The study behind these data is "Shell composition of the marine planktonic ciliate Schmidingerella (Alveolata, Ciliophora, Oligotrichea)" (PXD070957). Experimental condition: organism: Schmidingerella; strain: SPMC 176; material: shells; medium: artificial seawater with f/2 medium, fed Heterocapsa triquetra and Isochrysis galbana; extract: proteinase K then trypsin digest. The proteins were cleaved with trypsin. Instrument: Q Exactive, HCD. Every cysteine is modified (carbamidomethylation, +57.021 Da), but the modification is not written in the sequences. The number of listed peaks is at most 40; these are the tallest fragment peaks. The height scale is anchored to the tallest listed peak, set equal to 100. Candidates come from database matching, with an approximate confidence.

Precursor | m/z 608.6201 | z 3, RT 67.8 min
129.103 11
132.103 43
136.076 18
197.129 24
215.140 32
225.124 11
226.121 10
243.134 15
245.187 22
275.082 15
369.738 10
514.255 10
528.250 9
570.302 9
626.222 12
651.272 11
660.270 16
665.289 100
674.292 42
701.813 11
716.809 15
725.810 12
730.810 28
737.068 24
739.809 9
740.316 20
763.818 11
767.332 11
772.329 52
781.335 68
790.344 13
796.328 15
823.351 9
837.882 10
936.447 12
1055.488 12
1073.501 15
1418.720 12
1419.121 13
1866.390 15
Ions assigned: 132.103 y1 +L | 245.187 y2 +L | 243.134 b2 +EL | 823.351 b7 | 936.447 b8 +I | 1073.501 b9 +H | 674.292 b11++ +CN | 739.809 b12++ +M | 790.344 b13++ +T | 225.124 b2-H2O | 1055.488 b9-H2O | 528.250 b9-H2O++ | 665.289 b11-H2O++ | 730.810 b12-H2O++ | 781.335 b13-H2O++ | 837.882 b14-H2O++ | 215.140 a2 | 275.082 internal-CN
Candidates, best first:
- ELEEQHGIHCNMTLL (secure)
Modified residues: only the fixed ones | Molecular formula: C76H122N22O26S2 | Precursor error: +2.3 ppm | Share of listed intensity explained: 58% | Bond coverage: 8 of 14 | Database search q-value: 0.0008 | Termini: one end was not made by the enzyme